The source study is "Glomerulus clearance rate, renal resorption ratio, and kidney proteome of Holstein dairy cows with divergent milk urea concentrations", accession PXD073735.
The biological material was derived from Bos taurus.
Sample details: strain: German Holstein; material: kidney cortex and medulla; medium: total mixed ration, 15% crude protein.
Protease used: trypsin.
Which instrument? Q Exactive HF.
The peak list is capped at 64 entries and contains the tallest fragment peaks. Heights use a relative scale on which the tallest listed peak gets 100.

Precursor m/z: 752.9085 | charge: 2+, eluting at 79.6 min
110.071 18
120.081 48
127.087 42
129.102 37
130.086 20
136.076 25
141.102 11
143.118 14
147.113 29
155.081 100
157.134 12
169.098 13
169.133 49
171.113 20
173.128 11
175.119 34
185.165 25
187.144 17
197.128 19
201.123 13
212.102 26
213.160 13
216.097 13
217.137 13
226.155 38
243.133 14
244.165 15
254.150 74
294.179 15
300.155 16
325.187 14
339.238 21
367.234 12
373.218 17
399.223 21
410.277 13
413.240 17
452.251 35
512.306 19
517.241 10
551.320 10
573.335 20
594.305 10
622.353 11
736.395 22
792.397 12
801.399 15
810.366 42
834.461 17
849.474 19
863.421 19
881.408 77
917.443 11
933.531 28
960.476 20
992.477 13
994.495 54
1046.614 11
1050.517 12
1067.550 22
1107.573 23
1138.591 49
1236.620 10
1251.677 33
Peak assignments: {"y1": 147.113, "y2": 294.179, "y4": 452.251, "y5": 551.320, "y6": 622.353, "y7": 736.395, "y8": 849.474, "y9": 1067.550, "y10": 1138.591, "y11": 1251.677, "b2": 155.081, "b3": 254.150, "b4": 367.234, "y1-H2O": 129.102, "y1-NH3": 130.086, "y9-NH3": 1050.517, "a2": 127.087, "a3": 226.155, "a4": 339.238, "int(AW[Dioxidation]IN)": 517.241, "immonium F": 120.081}
Ranked matches:
- GPVLAW[Dioxidation]INAVSAFK (90%)
Modified residues: dioxidation on W6; Formula: C71H109N17O19; Theoretical neutral mass: 1503.8086 Da; Precursor mass error: -4.1 ppm; Backbone bonds with an ion: 11 of 13; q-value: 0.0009; Source protein: Carnosine dipeptidase 1 (CNDP1, F1MWP9); Position in protein: 168-181; Protein's organism: Bos taurus; Measured neutral mass: 1503.802 Da